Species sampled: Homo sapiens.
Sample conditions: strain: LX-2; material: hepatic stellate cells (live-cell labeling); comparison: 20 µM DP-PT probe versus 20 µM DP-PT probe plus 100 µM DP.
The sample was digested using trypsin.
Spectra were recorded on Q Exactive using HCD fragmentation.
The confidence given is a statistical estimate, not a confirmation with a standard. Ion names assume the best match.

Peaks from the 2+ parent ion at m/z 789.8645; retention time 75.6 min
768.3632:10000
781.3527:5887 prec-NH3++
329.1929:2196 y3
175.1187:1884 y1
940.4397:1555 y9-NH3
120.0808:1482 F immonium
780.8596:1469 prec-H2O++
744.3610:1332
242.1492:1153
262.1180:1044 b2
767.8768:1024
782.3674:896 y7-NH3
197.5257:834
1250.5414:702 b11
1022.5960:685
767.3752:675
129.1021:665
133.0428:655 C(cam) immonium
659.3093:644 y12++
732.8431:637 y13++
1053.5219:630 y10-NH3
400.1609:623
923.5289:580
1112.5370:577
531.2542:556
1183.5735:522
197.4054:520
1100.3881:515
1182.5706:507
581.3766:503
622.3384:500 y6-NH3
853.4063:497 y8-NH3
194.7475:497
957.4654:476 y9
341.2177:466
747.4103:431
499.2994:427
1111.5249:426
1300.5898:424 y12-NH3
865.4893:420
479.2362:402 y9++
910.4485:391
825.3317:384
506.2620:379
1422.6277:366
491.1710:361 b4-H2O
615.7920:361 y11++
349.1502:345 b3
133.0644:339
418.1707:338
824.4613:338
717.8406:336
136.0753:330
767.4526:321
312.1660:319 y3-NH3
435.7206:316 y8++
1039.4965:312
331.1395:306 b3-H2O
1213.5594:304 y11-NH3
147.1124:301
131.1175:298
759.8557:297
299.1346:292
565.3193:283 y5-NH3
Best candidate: (+43.01)-AFSC(+57.02)ISAC(+57.02)GPRPGR - high
Modifications: carbamylation on the N-terminus, carbamidomethylation on C4 and carbamidomethylation on C8; Molecular formula: C64H103N23O20S2; Explained intensity: 46%; Cleavages seen: 7 of 13; Measured neutral mass: 1577.714 Da